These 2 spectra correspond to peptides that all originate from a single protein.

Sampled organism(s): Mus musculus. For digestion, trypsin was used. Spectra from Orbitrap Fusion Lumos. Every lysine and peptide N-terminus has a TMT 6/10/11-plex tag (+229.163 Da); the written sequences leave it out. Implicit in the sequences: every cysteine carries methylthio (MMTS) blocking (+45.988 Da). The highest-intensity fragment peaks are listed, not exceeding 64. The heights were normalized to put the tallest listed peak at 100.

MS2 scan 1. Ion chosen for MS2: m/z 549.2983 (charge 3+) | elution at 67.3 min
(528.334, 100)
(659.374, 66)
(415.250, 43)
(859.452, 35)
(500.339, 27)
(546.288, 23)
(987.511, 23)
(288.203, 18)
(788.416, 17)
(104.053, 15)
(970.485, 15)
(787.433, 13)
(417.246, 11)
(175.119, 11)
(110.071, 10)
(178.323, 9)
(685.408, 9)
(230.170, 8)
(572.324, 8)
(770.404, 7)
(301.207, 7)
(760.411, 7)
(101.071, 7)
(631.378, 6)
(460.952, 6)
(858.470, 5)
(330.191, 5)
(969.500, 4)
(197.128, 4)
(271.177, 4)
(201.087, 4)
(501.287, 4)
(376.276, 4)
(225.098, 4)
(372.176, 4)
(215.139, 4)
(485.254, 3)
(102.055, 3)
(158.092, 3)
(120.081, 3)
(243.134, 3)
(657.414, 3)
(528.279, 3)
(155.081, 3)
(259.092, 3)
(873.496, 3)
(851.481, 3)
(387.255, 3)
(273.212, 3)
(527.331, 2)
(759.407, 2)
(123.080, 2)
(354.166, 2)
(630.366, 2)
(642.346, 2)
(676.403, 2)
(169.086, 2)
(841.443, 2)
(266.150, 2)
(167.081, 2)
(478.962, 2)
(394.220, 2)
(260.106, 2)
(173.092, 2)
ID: ANLMQAEIEELR [99%]
Matched peaks:
(528.334, 100) b3
(659.374, 66) b4
(415.250, 43) b2
(859.452, 35) y7
(500.339, 27) a3
(546.288, 23) y4
(987.511, 23) b7
(288.203, 18) y2
(788.416, 17) y6
(104.053, 15) M immonium
(970.485, 15) b7-NH3
(787.433, 13) b5
(417.246, 11) y3
(175.119, 11) y1
(110.071, 10) none
(178.323, 9) none
(685.408, 9) none
(230.170, 8) tag ion
(572.324, 8) none
(770.404, 7) b5-NH3
(301.207, 7) b1
(760.411, 7) none
(101.071, 7) Q immonium
(631.378, 6) a4
(460.952, 6) none
(858.470, 5) b6
(330.191, 5) y5 2+
(969.500, 4) b7-H2O
(197.128, 4) none
(271.177, 4) y2-NH3
(201.087, 4) internal AE
(501.287, 4) none
(376.276, 4) none
(225.098, 4) none
(372.176, 4) internal EIE
(215.139, 4) internal EI-CO
(485.254, 3) y8-H2O 2+
(102.055, 3) E immonium
(158.092, 3) y1-NH3
(120.081, 3) none
(243.134, 3) internal EI
(657.414, 3) none
(528.279, 3) y4-H2O
(155.081, 3) none
(259.092, 3) internal EE
(873.496, 3) none
(851.481, 3) none
(387.255, 3) a2
(273.212, 3) a1
(527.331, 2) none
(759.407, 2) none
(123.080, 2) none
(354.166, 2) internal EIE-H2O
(630.366, 2) none
(642.346, 2) b4-NH3
(676.403, 2) none
(169.086, 2) none
(841.443, 2) b6-NH3
(266.150, 2) none
(167.081, 2) none
(478.962, 2) none
(394.220, 2) none
(260.106, 2) internal MQ
(173.092, 2) internal AE-CO

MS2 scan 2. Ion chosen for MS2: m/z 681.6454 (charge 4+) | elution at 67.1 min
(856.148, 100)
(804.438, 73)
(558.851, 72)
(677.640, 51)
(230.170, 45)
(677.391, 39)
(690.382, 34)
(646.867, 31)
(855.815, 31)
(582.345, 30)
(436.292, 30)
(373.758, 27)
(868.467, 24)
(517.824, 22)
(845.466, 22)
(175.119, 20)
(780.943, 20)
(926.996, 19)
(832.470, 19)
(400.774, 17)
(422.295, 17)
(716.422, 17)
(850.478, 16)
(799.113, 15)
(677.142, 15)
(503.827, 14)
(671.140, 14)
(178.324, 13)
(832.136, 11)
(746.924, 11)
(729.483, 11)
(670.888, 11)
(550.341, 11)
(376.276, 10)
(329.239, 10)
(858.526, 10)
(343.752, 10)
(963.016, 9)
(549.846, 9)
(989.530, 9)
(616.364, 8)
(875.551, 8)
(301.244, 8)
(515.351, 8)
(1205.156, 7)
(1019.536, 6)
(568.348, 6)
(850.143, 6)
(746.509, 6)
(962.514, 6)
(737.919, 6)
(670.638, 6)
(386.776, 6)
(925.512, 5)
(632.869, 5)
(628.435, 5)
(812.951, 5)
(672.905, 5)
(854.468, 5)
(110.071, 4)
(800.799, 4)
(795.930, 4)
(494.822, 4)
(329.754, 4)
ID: VKNAYEESLDQLETLKR [99%]
Matched peaks:
(856.148, 100) none
(804.438, 73) b10 2+
(558.851, 72) y7 2+
(677.640, 51) p-NH3 4+ M+1
(230.170, 45) tag ion
(677.391, 39) p-NH3 4+
(690.382, 34) b8 2+
(646.867, 31) b7 2+
(855.815, 31) none
(582.345, 30) b6 2+
(436.292, 30) b4 2+
(373.758, 27) y4 2+
(868.467, 24) b11 2+
(517.824, 22) b5 2+
(845.466, 22) y12 2+
(175.119, 20) y1
(780.943, 20) y11 2+
(926.996, 19) y13 2+
(832.470, 19) none
(400.774, 17) b3 2+
(422.295, 17) none
(716.422, 17) y10 2+
(850.478, 16) b16 3+
(799.113, 15) y16 3+
(677.142, 15) p-H2O 4+
(503.827, 14) none
(671.140, 14) none
(178.324, 13) none
(832.136, 11) none
(746.924, 11) b9 2+
(729.483, 11) y4-NH3
(670.888, 11) none
(550.341, 11) y7-NH3 2+
(376.276, 10) none
(329.239, 10) b1
(858.526, 10) y5-NH3
(343.752, 10) b2 2+
(963.016, 9) y14 2+ M+1
(549.846, 9) y7-H2O 2+
(989.530, 9) b13 2+
(616.364, 8) y8 2+
(875.551, 8) y5
(301.244, 8) a1
(515.351, 8) y2-NH3
(1205.156, 7) none
(1019.536, 6) y15 2+
(568.348, 6) none
(850.143, 6) none
(746.509, 6) y4
(962.514, 6) y14 2+
(737.919, 6) b9-H2O 2+
(670.638, 6) none
(386.776, 6) none
(925.512, 5) none
(632.869, 5) none
(628.435, 5) y3-NH3
(812.951, 5) none
(672.905, 5) y9 2+
(854.468, 5) none
(110.071, 4) none
(800.799, 4) none
(795.930, 4) b10-NH3 2+
(494.822, 4) y6 2+
(329.754, 4) none

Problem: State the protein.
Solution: Myosin-4 (Myh4, Q5SX39).